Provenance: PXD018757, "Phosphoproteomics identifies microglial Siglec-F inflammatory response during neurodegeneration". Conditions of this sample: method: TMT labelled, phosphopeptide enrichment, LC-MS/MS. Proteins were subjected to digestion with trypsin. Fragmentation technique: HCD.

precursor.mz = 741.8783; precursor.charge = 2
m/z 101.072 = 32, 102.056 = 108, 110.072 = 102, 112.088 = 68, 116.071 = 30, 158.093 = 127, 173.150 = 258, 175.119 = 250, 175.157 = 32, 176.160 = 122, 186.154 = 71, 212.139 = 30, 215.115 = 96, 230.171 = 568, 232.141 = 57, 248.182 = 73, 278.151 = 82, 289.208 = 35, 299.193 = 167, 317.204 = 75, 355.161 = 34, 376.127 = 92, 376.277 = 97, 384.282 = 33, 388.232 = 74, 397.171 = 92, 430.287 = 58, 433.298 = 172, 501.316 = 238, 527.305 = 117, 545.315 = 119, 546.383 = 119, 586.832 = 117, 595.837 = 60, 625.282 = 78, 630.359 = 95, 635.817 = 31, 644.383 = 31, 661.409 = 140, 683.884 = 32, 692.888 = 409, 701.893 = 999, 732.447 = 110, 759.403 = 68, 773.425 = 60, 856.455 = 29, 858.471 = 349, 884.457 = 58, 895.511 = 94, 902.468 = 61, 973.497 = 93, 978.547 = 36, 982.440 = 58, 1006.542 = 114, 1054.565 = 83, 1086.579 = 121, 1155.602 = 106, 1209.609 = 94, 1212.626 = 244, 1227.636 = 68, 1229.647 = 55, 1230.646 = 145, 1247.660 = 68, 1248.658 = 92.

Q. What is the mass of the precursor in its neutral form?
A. The expression (m/z − 1.00728) × 2 evaluates to 1481.742 Da.

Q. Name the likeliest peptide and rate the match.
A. [TMT6plex]-S[Phospho]IDVEELGVGR (0.99)

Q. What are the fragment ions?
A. imm. E = 102.056; imm. R-17 = 112.088; y1-17 = 158.093; y1 = 175.119; y2-17 = 215.115; whole tag = 230.171; y2 = 232.141; y4 = 388.232; b1 = 397.171; y5 = 501.316; b3-98 = 527.305; b3 = 625.282; y6 = 630.359; precursor-98^2 = 692.888; y7 = 759.403; y8 = 858.471; b6-98 = 884.457; y9 = 973.497; b6 = 982.440; b8-98 = 1054.565; y10 = 1086.579

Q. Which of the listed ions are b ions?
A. b1, b3 and b6.

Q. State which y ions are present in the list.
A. y1, y2, y4, y5, y6, y7, y8, y9 and y10.

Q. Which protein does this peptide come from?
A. Small G protein signaling modulator 2 (Sgsm2, Q80U12), residues 402 to 412.

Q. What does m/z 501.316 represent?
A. m/z 501.316 is assigned as y5, that is, the last 5 residues (LGVGR), charge 1+.